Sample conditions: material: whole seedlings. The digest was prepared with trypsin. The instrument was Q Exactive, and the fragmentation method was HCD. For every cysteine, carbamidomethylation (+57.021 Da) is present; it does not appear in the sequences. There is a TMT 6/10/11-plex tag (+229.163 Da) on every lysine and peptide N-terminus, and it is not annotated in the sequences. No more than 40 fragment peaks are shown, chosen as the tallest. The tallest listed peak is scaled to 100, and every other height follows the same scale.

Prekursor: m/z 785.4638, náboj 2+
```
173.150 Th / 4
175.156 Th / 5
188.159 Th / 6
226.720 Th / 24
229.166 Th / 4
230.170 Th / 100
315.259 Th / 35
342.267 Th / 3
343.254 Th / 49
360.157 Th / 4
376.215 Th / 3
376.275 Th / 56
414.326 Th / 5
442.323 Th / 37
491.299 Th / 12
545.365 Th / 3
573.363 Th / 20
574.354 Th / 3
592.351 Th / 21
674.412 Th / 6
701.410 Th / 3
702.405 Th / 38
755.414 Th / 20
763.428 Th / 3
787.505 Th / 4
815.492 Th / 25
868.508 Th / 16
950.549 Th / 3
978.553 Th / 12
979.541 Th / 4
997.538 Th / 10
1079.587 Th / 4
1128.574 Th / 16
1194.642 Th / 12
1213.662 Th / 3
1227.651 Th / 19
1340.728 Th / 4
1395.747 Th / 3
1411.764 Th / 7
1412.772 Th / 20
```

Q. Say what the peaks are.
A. y1 = 376.275, y2 = 491.299, y3 = 592.351, y4 = 755.414, y6 = 997.538, y7 = 1128.574, y8 = 1227.651, b1 = 343.254, b2 = 442.323, b3 = 573.363, b4 = 702.405, b5 = 815.492, b6 = 978.553, a1 = 315.259, a2 = 414.326, a3 = 545.365, a4 = 674.412, a5 = 787.505, a6 = 950.549, internal VME = 360.157, cleaved tag = 230.170, b6 isotope = 979.541

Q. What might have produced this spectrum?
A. IVMELYTDK
How sure: confident